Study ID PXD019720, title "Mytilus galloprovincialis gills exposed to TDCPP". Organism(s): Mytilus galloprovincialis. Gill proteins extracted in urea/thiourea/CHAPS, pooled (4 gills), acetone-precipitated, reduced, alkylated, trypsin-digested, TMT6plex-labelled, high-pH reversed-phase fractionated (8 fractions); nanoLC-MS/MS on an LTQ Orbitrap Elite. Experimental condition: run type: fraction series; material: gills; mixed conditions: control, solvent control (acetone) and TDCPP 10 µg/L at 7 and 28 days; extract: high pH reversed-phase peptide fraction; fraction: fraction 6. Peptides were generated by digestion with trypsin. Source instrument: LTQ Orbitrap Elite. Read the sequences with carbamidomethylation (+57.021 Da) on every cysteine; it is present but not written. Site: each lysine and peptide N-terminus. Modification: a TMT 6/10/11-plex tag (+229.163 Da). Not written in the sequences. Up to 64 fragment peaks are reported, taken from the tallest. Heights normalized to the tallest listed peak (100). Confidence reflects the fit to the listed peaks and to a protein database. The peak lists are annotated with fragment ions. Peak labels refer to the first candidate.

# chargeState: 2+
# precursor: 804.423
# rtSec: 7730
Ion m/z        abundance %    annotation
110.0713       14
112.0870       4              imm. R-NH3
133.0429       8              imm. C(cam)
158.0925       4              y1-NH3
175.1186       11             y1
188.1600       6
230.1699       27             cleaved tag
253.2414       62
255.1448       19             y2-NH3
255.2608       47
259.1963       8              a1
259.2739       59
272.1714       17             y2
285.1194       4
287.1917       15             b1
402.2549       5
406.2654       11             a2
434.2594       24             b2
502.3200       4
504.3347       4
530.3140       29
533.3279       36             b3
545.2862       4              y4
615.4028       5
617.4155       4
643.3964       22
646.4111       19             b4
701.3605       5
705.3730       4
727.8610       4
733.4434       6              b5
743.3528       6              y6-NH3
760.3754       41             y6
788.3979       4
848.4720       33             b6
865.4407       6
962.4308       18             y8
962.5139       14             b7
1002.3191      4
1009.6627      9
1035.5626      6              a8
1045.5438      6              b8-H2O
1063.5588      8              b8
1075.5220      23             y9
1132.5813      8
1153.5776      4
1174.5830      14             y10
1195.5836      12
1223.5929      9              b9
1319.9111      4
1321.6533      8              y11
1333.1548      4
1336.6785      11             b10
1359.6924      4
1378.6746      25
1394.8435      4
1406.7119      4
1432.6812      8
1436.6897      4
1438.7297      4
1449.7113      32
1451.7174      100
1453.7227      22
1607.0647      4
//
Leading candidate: GFVLSDNTCIPR - 0.99
Mods: only the fixed ones; Calculated monoisotopic mass: 1606.8340 Da; Share of listed intensity explained: 43%; Backbone bonds with an ion: 11 of 11; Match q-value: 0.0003; Taxon: Mytilus galloprovincialis; Residues whose order the peaks leave open: none